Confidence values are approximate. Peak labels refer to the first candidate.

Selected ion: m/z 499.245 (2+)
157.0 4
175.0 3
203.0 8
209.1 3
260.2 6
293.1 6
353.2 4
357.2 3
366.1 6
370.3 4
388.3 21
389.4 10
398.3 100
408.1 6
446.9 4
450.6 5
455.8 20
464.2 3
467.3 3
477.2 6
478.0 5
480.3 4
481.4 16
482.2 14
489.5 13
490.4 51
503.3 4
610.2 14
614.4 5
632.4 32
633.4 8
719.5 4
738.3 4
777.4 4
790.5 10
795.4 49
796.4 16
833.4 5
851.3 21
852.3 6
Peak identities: 260.2 y(2); 388.3 y(3); 503.3 y(4); 632.4 y(5); 795.4 y(6); 398.3 y(6)^2; 455.8 y(7)^2; 203.0 b(2); 366.1 b(3); 610.2 b(5); 738.3 b(6); 851.3 b(7); 370.3 y(3)-H2O; 614.4 y(5)-H2O; 777.4 y(6)-H2O; 477.2 b(4)-H2O; 833.4 b(7)-H2O; 175.0 a(2); 490.4 prec-H2O^2; 633.4 y(5) M+1; 796.4 y(6) M+1; 852.3 b(7) M+1
Candidate: SDYEDKIK - very high
Modifications: none | Elemental formula: C43H68N10O17 | Calculated mass: 996.4764 Da | Matched intensity: 77% | Taxon: Butyrivibrio fibrisolvens | Measured neutral mass: 996.475 Da

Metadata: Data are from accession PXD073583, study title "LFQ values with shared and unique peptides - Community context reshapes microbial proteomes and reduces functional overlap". Sample conditions: medium: YCFA medium. Cleavage enzyme: trypsin. Fragmentation was done with CID. Expect fragment mass errors of up to 0.5 m/z.